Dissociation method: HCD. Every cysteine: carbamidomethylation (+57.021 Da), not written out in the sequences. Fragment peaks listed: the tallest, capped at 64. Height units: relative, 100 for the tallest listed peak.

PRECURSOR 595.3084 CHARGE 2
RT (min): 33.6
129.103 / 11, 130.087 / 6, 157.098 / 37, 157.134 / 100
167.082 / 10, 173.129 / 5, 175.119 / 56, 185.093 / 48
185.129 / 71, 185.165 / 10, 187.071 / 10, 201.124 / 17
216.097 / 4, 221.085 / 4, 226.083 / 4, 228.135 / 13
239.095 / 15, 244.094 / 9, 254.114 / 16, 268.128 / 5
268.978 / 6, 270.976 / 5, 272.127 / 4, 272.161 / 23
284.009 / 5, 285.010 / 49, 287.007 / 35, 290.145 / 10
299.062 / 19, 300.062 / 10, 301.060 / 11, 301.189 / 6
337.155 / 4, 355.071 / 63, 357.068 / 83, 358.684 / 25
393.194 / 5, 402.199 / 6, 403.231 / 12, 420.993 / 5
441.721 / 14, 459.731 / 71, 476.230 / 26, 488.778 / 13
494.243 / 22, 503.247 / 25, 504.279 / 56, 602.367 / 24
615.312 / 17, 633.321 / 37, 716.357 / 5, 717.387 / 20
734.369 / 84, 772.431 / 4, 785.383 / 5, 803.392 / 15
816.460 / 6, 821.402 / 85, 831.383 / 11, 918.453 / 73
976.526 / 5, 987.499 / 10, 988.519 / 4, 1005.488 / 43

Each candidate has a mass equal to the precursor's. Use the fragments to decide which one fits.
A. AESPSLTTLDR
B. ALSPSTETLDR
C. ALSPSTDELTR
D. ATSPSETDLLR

The peptide is ALSPSTETLDR (B). Number of matched b and y ions: 4 for A, 13 for B, 10 for C and 1 for D.

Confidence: 99%
Assignments: 175.119 (y1); 290.145 (y2); 403.231 (y3); 504.279 (y4); 633.321 (y5); 734.369 (y6); 821.402 (y7); 918.453 (y8); 459.731 (y8^2); 1005.488 (y9); 503.247 (y9^2); 185.129 (b2); 272.161 (b3); 615.312 (y5-18); 716.357 (y6-18); 358.684 (y6-18^2); 803.392 (y7-18); 402.199 (y7-18^2); 494.243 (y9-18^2); 157.134 (a2); 157.098 (int. SP-28); 167.082 (int. SP-18); 173.129 (int. LS-28); 185.093 (int. SP); 201.124 (int. LS); 254.114 (int. SPS-18); 272.127 (int. SPS)